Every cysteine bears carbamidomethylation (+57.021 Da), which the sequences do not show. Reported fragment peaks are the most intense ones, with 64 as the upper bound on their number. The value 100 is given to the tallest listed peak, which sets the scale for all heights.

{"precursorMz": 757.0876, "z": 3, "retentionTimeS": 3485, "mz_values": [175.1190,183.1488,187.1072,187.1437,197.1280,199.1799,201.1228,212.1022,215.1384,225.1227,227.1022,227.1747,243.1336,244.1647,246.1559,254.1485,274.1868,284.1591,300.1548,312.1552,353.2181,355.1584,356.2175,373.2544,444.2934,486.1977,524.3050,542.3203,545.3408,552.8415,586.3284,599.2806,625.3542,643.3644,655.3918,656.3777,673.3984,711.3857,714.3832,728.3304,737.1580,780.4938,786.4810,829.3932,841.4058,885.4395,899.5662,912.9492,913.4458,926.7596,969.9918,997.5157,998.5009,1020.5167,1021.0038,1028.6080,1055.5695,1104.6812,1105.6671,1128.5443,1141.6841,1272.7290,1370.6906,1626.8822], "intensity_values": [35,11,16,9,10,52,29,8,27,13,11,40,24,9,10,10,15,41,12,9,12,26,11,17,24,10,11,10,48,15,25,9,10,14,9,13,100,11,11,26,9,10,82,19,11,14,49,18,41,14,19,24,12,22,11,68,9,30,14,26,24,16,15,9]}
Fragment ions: y1 (175.1190) | int SV (187.1072) | a2 (199.1799) | int VT (201.1228) | int LE-CO (215.1384) | int LE-H2O (225.1227) | int PE (227.1022) | b2 (227.1747) | int LE (243.1336) | y2 (274.1868) | int PEQ (355.1584) | b3 (356.2175) | y3 (373.2544) | y4 (444.2934) | int PEQM (486.1977) | b5-H2O (524.3050) | b5 (542.3203) | y5 (545.3408) | int PEQML (599.2806) | b6-H2O (625.3542) | b6 (643.3644) | y6-H2O (655.3918) | y6-NH3 (656.3777) | y6 (673.3984) | int PEQMLE (728.3304) | y7 (786.4810) | y8 (899.5662) | b9 (997.5157) | y9 (1028.6080) | y10 (1141.6841) | y11 (1272.7290) | b12 (1370.6906) | y14 (1626.8822)
ID: ILESVTPEQMLEILQTAVVR [very high, 99%]
Molecular formula: C100H173N25O32S; Calculated mass: 2268.2399 Da; Precursor mass error: +0.5 ppm; Intensity explained: 65%; Bonds covered: 15 of 19; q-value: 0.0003; Residues whose order the peaks leave open: S4-V5, P7-Q9

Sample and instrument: Material from Nicotiana benthamiana was analysed. Sample details: material: leaf; treatment: vehicle (DMSO). Peptides were generated by digestion with trypsin. Spectra were acquired by HCD fragmentation; the instrument was Q Exactive.